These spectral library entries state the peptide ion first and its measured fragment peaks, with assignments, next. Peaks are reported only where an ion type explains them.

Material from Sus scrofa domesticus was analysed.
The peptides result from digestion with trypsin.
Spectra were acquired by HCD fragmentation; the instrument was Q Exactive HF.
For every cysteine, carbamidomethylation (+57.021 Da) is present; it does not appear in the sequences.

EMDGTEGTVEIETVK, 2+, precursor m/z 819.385
129.10:1388 "y1-H2O"
130.09:1298 "y1-NH3"
147.11:2664 "y1"
233.10:6045 "a2"
243.08:4102 "b2-H2O"
256.09:3921 "internal-DGT-H2O"
261.09:1221 "b2"
274.10:1315 "internal-DGT"
347.23:3726 "y3"
358.11:3127 "b3-H2O"
458.26:1603 "y4-H2O"
476.27:4431 "y4"
516.17:2491 "b5-H2O"
589.36:3994 "y5"
718.40:4333 "y6"
817.47:3257 "y7"
918.52:1935 "y8"
975.54:10000 "y9"
1086.57:2047 "y10-H2O"
1104.58:4702 "y10"
1205.63:1680 "y11"
1262.65:2220 "y12"
1377.68:2573 "y13"
Conf.: almost certain

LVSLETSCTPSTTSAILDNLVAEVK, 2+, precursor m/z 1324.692
185.17:736 "a2"
201.12:1300 "internal-SL"
213.16:1018 "b2"
246.18:1383 "y2"
282.18:1819 "b3-H2O"
300.19:1760 "b3"
330.17:1412 "internal-SLE"
357.21:724 "y3-H2O"
375.22:715 "y3"
395.27:889 "b4-H2O"
431.21:764 "internal-SLET"
446.26:3269 "y4"
542.32:793 "b5"
545.33:1610 "y5"
643.37:677 "b6"
712.39:888 "b7-H2O"
772.46:2979 "y7"
887.48:2179 "y8"
973.47:687 "b9-H2O"
1000.57:3674 "y9"
1184.69:937 "y11"
1271.72:1512 "y12"
1372.77:1354 "y13"
1473.82:805 "y14"
1560.86:740 "y15"
1640.89:734 "y16-NH3"
1657.91:10000 "y16"
1758.96:1970 "y17"
1918.98:983 "y18"
2006.03:1081 "y19"
2107.08:850 "y20"
Conf.: almost certain

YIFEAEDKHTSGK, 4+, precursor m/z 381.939
110.07:1055 "Imm-H"
120.08:9531 "Imm-F"
129.10:3259 "y1-H2O"
130.09:927 "y1-NH3"
136.08:10000 "Imm-Y"
147.11:1152 "y1"
173.09:1019 "internal-EA-CO"
186.12:424 "y2-H2O"
201.09:627 "internal-EA"
204.13:1029 "y2"
239.11:474 "internal-HT"
244.13:385 "internal-DK"
249.12:2542 "internal-FE-CO"
249.16:3086 "a2"
277.12:1036 "internal-FE"
277.15:520 "b2"
291.17:1078 "y3"
386.70:370 "y7++"
392.21:1102 "y4"
442.22:573 "y8-H2O++"
477.74:468 "y9-H2O++"
486.74:1161 "y9++"
511.26:495 "y5-H2O"
529.27:1141 "y5"
542.26:804 "y10-H2O++"
657.37:421 "y6"
772.40:603 "y7"
Conf.: almost certain

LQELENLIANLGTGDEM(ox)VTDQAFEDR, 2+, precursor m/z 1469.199
242.15:4329 "b2"
290.15:3025 "y2"
357.18:3030 "internal-LEN"
371.19:7075 "b3"
419.19:3271 "y3"
470.26:2524 "internal-LENL"
566.25:4805 "y4"
637.29:4272 "y5"
710.34:7046 "b6-NH3"
727.36:2603 "b6"
748.32:2820 "y6-NH3"
765.35:10000 "y6"
823.42:4895 "b7-NH3"
840.45:8335 "b7"
880.37:3599 "y7"
936.51:2383 "b8-NH3"
981.43:6084 "y8"
1080.49:2607 "y9"
1251.70:2991 "b11"
1292.58:2373 "y11-CH4SO"
1356.58:2460 "y11"
1464.63:3071 "y13-CH4SO"
1528.64:3916 "y13"
1622.69:8652 "y15-CH4SO"
1686.70:9043 "y15"
1735.79:2986 "y16-CH4SO"
1799.77:2947 "y16"
1849.82:3516 "y17-CH4SO"
1913.83:4551 "y17"
1984.88:6670 "y18"
2097.97:2319 "y19"
Conf.: almost certain